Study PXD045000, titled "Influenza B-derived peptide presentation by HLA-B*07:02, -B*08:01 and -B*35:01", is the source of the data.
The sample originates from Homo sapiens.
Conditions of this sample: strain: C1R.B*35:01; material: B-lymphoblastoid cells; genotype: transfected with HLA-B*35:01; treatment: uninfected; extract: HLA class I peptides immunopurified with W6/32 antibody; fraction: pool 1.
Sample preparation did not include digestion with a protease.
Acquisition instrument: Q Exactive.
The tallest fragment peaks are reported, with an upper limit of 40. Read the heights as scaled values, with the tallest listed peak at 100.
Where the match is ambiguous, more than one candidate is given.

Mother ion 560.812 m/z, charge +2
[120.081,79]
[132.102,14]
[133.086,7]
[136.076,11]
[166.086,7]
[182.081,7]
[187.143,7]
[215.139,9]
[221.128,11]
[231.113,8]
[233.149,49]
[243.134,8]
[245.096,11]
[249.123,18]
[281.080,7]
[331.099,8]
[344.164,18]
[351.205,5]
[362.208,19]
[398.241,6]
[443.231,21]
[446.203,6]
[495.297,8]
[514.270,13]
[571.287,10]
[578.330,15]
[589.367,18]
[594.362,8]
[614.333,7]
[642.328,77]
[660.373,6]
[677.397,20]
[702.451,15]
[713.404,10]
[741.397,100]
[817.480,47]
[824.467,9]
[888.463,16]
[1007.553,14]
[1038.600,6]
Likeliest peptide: M[+15.9949]PVVAGAVFTL 99%
Formula: C52H85N11O14S
Calculated monoisotopic mass: 1119.5998 Da
Explained intensity: 73%
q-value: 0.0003
From protein: Nuclear pore complex protein Nup205 (NUP205, Q92621)
Protein positions: 1332-1342
Order not fixed by the main ion series: M1-P2
Fragment annotation:
[120.081,79] (imm. F)
[132.102,14] (y1+)
[133.086,7] (none)
[136.076,11] (none)
[166.086,7] (none)
[182.081,7] (none)
[187.143,7] (none)
[215.139,9] (y2-H2O+)
[221.128,11] (int(FT-CO))
[231.113,8] (int(FT-H2O))
[233.149,49] (y2+)
[243.134,8] (none)
[245.096,11] (b2+)
[249.123,18] (int(FT))
[281.080,7] (none)
[331.099,8] (none)
[344.164,18] (b3+)
[351.205,5] (none)
[362.208,19] (y3-H2O+)
[398.241,6] (none)
[443.231,21] (b4+)
[446.203,6] (none)
[495.297,8] (none)
[514.270,13] (b5+)
[571.287,10] (b6+)
[578.330,15] (b7-CH4SO+)
[589.367,18] (none)
[594.362,8] (none)
[614.333,7] (a7+)
[642.328,77] (b7+)
[660.373,6] (y7-H2O+)
[677.397,20] (b8-CH4SO+)
[702.451,15] (none)
[713.404,10] (a8+)
[741.397,100] (b8+)
[817.480,47] (none)
[824.467,9] (b9-CH4SO+)
[888.463,16] (b9+)
[1007.553,14] (none)
[1038.600,6] (none)